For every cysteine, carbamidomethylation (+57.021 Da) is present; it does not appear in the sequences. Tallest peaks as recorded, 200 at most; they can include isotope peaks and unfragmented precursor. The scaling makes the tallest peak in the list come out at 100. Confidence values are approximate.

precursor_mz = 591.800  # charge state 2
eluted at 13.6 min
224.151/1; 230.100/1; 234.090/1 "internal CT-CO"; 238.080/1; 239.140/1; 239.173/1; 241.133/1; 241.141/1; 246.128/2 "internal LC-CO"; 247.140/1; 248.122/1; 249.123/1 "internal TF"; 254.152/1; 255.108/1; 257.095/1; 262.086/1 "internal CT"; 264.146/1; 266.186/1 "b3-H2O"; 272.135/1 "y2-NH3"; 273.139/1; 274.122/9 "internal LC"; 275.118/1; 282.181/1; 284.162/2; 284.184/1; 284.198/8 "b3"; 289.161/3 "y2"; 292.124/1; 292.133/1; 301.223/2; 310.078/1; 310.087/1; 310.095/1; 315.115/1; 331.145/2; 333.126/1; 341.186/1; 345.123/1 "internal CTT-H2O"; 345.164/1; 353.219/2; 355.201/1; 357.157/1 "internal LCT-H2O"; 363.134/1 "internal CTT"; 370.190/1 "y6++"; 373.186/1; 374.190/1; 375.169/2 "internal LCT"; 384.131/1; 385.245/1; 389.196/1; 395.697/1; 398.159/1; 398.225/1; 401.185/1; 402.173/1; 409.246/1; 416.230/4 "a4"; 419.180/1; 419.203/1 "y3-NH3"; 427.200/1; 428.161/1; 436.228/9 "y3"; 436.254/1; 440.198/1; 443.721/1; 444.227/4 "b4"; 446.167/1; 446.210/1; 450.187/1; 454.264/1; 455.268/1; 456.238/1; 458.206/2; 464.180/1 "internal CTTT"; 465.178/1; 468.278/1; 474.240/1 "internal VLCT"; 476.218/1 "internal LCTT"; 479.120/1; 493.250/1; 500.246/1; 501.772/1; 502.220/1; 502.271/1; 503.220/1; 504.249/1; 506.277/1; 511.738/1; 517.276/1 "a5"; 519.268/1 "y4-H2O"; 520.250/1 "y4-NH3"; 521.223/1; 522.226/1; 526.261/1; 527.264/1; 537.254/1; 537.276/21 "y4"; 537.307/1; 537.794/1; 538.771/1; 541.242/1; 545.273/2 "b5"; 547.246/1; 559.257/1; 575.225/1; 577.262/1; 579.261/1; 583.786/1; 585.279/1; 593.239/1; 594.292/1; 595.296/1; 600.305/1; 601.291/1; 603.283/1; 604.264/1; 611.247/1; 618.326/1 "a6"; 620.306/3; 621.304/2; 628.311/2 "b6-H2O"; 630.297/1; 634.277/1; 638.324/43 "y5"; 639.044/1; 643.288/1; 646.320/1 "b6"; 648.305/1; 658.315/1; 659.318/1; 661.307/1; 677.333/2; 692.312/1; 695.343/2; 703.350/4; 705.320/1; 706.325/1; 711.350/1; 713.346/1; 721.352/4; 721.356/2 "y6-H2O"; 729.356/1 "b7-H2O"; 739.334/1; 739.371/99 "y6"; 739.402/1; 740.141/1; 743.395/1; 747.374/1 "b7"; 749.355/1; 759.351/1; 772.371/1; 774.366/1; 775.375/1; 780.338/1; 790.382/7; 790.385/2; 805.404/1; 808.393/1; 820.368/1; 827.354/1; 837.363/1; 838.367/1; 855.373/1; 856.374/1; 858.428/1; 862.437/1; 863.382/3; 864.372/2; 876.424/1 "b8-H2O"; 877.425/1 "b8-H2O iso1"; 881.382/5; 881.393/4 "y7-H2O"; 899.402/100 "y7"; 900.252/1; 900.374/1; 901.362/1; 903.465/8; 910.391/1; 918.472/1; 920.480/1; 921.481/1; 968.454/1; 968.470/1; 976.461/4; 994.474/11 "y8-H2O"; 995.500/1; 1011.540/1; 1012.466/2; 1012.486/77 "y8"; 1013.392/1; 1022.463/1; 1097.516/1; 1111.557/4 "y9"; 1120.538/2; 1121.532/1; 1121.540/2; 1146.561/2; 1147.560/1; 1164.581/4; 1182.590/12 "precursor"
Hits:
1) AVLCTTTFNR (confident)
PTMs: only the fixed ones | Elemental formula: C50H83N15O16S | Bonds covered: 8 of 9 | Source protein: PEP-CTERM protein-sorting domain-containing protein (Amuc_0952, B2UQP9) | Residues: 21-30 | Protein's organism: Akkermansia muciniphila | Neutral mass: 1181.585 Da | Specificity: one end was not made by the enzyme | Residues whose order the peaks leave open: N9-R10

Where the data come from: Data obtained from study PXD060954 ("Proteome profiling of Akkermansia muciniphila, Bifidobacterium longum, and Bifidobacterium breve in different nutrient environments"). The specimen is from Akkermansia muciniphila ATCC BAA-835. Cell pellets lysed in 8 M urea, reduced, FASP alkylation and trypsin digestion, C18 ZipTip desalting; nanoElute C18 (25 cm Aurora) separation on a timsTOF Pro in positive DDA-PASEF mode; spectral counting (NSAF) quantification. Recorded for this sample: strain: ATCC BAA-835; treatment: monoculture; medium: BHI base medium; material: cell pellet; time: 24 h. The enzyme used for digestion was trypsin. These spectra were measured on timsTOF Pro.